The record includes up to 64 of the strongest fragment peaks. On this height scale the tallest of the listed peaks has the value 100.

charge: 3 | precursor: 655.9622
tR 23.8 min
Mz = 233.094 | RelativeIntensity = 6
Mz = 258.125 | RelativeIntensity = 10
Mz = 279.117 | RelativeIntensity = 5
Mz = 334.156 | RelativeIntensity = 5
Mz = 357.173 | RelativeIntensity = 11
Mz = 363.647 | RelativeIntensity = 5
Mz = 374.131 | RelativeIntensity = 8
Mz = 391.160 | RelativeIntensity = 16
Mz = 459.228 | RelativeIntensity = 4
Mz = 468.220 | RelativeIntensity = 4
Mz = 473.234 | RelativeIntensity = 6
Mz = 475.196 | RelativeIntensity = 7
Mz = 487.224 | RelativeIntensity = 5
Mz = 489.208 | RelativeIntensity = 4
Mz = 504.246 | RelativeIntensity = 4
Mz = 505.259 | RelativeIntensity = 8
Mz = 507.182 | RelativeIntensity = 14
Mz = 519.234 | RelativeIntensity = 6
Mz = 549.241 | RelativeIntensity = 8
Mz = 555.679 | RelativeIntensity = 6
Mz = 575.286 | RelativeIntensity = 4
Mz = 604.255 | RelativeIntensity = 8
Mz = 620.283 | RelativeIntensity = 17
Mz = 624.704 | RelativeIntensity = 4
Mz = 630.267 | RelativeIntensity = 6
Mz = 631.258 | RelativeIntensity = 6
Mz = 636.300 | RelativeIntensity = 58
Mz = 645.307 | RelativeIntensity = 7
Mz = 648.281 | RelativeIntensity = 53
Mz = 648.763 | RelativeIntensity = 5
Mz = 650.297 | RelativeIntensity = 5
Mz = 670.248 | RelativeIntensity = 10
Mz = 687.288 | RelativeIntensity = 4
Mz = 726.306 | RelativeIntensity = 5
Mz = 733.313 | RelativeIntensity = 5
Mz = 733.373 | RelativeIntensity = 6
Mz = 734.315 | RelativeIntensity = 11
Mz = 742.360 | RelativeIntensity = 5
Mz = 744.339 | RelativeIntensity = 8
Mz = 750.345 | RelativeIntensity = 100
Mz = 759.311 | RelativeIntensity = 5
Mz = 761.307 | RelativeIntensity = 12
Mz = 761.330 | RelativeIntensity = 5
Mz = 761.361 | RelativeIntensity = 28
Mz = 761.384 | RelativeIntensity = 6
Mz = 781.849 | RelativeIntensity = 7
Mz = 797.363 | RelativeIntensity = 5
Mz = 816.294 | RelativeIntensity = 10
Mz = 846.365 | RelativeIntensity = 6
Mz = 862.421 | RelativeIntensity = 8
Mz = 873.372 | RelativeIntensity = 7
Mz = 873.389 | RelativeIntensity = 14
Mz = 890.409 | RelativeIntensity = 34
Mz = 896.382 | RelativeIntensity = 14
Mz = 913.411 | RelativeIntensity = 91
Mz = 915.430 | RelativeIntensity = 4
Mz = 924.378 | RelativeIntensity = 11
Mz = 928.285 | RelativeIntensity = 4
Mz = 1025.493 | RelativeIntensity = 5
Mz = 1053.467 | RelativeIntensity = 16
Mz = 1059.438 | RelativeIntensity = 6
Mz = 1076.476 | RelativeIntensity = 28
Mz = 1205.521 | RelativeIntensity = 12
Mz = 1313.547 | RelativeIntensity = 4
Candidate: AWFNEIEYYNYNDPK
How sure: 99%
PTMs: none; Molecular formula: C93H120N20O28; Calculated monoisotopic mass: 1964.8581 Da; Cleavages seen: 9 of 14; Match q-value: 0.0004; Residues whose order the peaks leave open: A1-W2, F3-N4, N12-K15
Fragment annotation: b2 = 258.125, internal-WF = 334.156, internal-FNE = 391.160, y4 = 473.234, internal-FNEI = 504.246, internal-NYND = 507.182, b4 = 519.234, a5 = 620.283, b5-H2O = 630.267, b5-NH3 = 631.258, y5 = 636.300, b5 = 648.281, y6-NH3 = 733.313, a6 = 733.373, b6-NH3 = 744.339, y6 = 750.345, b6 = 761.361, y13-NH3^2 = 846.365, b7-NH3 = 873.372, b7 = 890.409, y7-NH3 = 896.382, y7 = 913.411, b8 = 1053.467, y8-NH3 = 1059.438, y8 = 1076.476, y9 = 1205.521, b10-NH3 = 1313.547

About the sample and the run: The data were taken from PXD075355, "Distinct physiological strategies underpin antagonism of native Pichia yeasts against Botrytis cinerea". The study's record names Pichia kudriavzevii and Pichia kluyveri. The study examines the physiological strategies by which native Pichia yeasts antagonise the grey mould fungus Botrytis cinerea. Proteomes of Pichia kluyveri and Pichia kudriavzevii grown in mono-culture were profiled by label-free proteomics; only one run per species is deposited here. Experimental condition: material: cells from culture; treatment: mono-culture. The digesting enzyme was trypsin. The instrument was timsTOF Pro.